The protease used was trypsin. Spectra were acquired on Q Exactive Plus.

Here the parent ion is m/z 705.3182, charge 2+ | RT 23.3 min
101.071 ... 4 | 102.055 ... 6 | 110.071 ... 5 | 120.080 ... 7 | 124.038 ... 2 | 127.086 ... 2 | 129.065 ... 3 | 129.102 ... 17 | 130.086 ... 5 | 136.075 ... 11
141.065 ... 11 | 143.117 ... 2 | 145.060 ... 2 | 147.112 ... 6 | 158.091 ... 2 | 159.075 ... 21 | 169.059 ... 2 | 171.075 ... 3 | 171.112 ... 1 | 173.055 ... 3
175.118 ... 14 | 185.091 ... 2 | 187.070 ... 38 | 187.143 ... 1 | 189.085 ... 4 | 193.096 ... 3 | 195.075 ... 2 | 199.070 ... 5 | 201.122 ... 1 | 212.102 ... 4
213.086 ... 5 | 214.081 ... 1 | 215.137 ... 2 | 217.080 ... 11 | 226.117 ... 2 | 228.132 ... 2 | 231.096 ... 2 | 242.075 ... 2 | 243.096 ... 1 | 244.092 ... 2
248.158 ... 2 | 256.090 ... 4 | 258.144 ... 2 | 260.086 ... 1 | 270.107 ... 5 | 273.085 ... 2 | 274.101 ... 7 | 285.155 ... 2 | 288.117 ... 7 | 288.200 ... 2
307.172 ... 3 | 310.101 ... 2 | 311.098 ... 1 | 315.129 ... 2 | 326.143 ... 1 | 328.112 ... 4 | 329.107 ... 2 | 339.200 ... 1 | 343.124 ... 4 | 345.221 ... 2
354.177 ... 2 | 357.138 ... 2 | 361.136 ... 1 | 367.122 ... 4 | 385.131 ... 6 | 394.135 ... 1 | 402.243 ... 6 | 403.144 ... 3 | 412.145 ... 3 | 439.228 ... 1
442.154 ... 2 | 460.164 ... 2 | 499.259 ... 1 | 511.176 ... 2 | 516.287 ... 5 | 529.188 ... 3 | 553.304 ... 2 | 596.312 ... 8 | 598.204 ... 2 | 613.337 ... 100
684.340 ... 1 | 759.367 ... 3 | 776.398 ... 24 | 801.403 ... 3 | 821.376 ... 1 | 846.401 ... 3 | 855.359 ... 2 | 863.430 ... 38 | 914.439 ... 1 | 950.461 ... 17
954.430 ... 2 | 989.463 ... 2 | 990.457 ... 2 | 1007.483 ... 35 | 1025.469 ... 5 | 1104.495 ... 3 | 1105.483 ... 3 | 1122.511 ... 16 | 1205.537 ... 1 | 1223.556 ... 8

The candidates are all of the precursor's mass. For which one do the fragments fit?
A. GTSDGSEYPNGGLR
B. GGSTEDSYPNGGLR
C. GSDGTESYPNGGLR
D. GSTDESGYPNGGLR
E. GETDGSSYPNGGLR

Answer: E
Matched b and y ions: 9 for A, 8 for B, 10 for C, 9 for D and 16 for E.

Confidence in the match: high
Fragment matches:
m/z 102.055: imm E
m/z 136.075: imm Y
m/z 143.117: internal-GL-CO
m/z 145.060: internal-GS
m/z 158.091: y1-NH3
m/z 159.075: a2
m/z 169.059: b2-H2O
m/z 171.112: internal-GL
m/z 173.055: internal-DG
m/z 175.118: y1
m/z 187.070: b2
m/z 189.085: internal-TD-CO
m/z 199.070: internal-TD-H2O
m/z 212.102: internal-PN
m/z 213.086: internal-ET-H2O
m/z 217.080: internal-TD
m/z 228.132: internal-GGL
m/z 231.096: internal-ET
m/z 242.075: internal-DGS-H2O
m/z 256.090: internal-TDG-H2O
m/z 260.086: internal-DGS
m/z 270.107: b3-H2O
m/z 274.101: internal-TDG
m/z 288.117: b3
m/z 288.200: y2
m/z 326.143: internal-PNGG
m/z 345.221: y3
m/z 361.136: internal-TDGS
m/z 385.131: b4-H2O
m/z 402.243: y4
m/z 403.144: b4
m/z 439.228: internal-PNGGL
m/z 442.154: b5-H2O
m/z 460.164: b5
m/z 499.259: y5-NH3
m/z 516.287: y5
m/z 529.188: b6-H2O
m/z 596.312: y6-NH3
m/z 613.337: y6
m/z 759.367: y7-NH3
m/z 776.398: y7
m/z 846.401: y8-NH3
m/z 863.430: y8
m/z 950.461: y9
m/z 990.457: y10-NH3
m/z 1007.483: y10
m/z 1104.495: y11-H2O
m/z 1105.483: y11-NH3
m/z 1122.511: y11
m/z 1205.537: y12-H2O
m/z 1223.556: y12